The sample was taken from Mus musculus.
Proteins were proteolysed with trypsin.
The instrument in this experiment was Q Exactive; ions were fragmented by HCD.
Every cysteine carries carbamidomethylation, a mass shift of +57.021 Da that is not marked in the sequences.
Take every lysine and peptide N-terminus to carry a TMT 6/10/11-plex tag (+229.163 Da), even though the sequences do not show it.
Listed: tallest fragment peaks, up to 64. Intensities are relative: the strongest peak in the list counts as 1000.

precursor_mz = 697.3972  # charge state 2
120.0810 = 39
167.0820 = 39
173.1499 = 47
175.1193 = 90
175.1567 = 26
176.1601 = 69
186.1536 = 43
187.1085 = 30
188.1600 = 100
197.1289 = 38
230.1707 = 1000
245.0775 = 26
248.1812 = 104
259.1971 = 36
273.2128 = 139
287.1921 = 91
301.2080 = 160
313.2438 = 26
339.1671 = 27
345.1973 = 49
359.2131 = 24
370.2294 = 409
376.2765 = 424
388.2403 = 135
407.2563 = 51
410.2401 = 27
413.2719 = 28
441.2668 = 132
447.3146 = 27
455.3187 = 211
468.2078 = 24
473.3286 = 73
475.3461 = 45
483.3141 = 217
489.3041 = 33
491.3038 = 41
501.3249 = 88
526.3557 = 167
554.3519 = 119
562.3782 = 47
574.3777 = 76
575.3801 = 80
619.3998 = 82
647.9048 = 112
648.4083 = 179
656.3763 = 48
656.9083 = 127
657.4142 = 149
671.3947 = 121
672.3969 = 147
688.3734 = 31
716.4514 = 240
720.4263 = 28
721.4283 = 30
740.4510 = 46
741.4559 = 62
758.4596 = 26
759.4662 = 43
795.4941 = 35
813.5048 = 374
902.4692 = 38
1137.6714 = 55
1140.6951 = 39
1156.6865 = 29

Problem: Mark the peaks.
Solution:
* 376.28 = y1
* 475.35 = y2
* 562.38 = y3
* 619.40 = y4
* 716.45 = y5
* 813.50 = y6
* 407.26 = y6²⁺
* 301.21 = b1
* 468.21 = b2
* 795.49 = y6-H2O
* 370.23 = b2-H3PO4
* 483.31 = b3-H3PO4
* 273.21 = a1
* 648.41 = p-H3PO4²⁺
* 339.17 = PPGS internal
* 230.17 = cleaved tag

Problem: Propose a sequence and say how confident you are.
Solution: AS[Phospho]LPPGSVK
P(correct): 0.99

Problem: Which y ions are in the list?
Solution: y1, y2, y3, y4, y5 and y6.

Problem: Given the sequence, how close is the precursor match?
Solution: The calculated m/z is 697.3965, so the error is +1.1 ppm.